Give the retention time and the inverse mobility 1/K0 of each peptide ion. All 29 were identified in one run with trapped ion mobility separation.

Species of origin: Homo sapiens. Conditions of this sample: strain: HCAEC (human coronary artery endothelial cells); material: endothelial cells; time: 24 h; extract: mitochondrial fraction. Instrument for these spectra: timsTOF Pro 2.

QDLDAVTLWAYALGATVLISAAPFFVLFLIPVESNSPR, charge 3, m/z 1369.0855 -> 1/K0 1.259, RT 55.0 min
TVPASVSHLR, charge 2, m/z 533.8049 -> 1/K0 0.867, RT 11.2 min
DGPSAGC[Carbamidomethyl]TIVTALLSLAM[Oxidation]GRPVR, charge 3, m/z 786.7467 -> 1/K0 1.008, RT 53.0 min
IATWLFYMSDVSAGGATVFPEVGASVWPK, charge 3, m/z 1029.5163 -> 1/K0 1.270, RT 53.2 min
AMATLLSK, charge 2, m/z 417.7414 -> 1/K0 0.756, RT 18.3 min
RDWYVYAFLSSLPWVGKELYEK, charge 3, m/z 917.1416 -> 1/K0 1.156, RT 52.0 min
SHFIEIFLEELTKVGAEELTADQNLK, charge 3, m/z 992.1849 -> 1/K0 1.199, RT 53.1 min
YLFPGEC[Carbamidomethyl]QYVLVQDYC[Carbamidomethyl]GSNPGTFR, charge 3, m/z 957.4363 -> 1/K0 1.119, RT 44.9 min
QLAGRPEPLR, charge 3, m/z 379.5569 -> 1/K0 0.772, RT 10.8 min
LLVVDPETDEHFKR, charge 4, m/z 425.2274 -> 1/K0 0.726, RT 22.6 min
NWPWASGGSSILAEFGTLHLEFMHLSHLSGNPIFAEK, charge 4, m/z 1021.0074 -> 1/K0 1.231, RT 52.5 min
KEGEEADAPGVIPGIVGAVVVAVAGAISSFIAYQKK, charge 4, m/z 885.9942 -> 1/K0 1.160, RT 54.7 min
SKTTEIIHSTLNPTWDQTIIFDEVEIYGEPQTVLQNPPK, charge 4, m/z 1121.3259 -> 1/K0 1.085, RT 49.9 min
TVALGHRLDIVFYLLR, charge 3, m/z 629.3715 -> 1/K0 0.863, RT 47.0 min
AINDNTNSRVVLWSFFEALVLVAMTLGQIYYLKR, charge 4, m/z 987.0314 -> 1/K0 1.172, RT 54.7 min
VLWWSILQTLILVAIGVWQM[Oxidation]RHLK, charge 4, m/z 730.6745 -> 1/K0 0.946, RT 54.6 min
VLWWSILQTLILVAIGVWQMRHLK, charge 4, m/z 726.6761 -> 1/K0 0.950, RT 54.7 min
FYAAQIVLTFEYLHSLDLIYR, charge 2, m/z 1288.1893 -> 1/K0 1.450, RT 53.2 min
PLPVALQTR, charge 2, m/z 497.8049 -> 1/K0 0.823, RT 23.5 min
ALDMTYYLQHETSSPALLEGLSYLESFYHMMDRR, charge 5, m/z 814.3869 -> 1/K0 1.029, RT 53.0 min
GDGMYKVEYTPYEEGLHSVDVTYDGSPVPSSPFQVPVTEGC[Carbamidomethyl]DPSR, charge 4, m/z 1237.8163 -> 1/K0 1.016, RT 44.2 min
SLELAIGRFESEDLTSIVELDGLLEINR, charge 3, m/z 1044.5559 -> 1/K0 1.255, RT 53.1 min
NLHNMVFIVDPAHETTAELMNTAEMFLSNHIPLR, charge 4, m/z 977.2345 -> 1/K0 1.180, RT 52.4 min
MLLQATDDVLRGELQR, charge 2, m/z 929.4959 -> 1/K0 1.180, RT 37.6 min
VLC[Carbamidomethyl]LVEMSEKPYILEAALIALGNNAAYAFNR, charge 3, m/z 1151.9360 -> 1/K0 1.329, RT 53.8 min
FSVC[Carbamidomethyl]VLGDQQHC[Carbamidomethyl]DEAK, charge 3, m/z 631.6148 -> 1/K0 0.871, RT 23.0 min
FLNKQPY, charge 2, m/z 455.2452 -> 1/K0 0.787, RT 14.5 min
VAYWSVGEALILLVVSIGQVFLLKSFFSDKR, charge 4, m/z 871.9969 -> 1/K0 1.084, RT 54.7 min
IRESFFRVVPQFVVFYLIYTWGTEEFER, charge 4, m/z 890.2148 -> 1/K0 0.953, RT 54.5 min